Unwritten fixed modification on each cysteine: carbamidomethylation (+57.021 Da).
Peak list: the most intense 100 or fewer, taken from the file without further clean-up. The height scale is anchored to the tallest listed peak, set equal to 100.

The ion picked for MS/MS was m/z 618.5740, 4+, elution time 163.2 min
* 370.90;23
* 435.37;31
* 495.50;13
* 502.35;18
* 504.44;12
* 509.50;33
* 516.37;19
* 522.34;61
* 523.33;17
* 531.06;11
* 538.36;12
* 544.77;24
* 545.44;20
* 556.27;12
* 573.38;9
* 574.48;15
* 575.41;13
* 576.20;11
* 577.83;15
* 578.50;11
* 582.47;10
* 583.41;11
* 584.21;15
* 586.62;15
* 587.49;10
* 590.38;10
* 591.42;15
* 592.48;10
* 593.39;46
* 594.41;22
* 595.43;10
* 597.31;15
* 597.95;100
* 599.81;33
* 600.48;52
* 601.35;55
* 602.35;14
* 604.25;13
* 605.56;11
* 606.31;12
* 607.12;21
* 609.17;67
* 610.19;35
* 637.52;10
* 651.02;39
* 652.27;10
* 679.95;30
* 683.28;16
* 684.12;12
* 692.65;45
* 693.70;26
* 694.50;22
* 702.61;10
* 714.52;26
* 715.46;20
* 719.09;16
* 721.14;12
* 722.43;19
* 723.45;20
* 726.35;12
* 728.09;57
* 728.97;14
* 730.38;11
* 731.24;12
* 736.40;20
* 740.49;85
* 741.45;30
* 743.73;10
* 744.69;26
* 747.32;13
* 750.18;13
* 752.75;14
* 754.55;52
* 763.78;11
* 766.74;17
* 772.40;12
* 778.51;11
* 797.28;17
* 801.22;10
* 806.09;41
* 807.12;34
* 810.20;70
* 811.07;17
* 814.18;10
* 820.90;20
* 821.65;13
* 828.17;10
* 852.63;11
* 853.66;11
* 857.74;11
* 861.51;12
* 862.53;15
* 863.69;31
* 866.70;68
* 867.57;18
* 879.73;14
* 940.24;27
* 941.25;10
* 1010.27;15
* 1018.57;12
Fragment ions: 435.37 -> y3; 509.50 -> b9++; 522.34 -> y4; 523.33 -> y4 13C; 593.39 -> y5; 594.41 -> y5 13C; 601.35 -> b5; 602.35 -> b5 13C; 609.17 -> b11++; 637.52 -> b12++; 692.65 -> y12++; 714.52 -> b6; 722.43 -> y6-H2O; 723.45 -> y6-NH3; 728.09 -> y13++; 740.49 -> y6; 741.45 -> y6 13C; 806.09 -> y15++; 810.20 -> b15++; 861.51 -> b7; 866.70 -> b16++; 879.73 -> y16++; 940.24 -> b17++
Leading candidate: DKEDLLFGVAQGVDMIFASFIR - 99%
Molecular formula: C113H175N27O33S | Calculated monoisotopic mass: 2470.2566 Da | Share of listed intensity explained: 39% | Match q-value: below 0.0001

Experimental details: Sample source (organism): Magallana gigas. Protease for the digest: trypsin. Fragmentation method: CID. Fragment masses are of low resolution, good to about 0.5 m/z.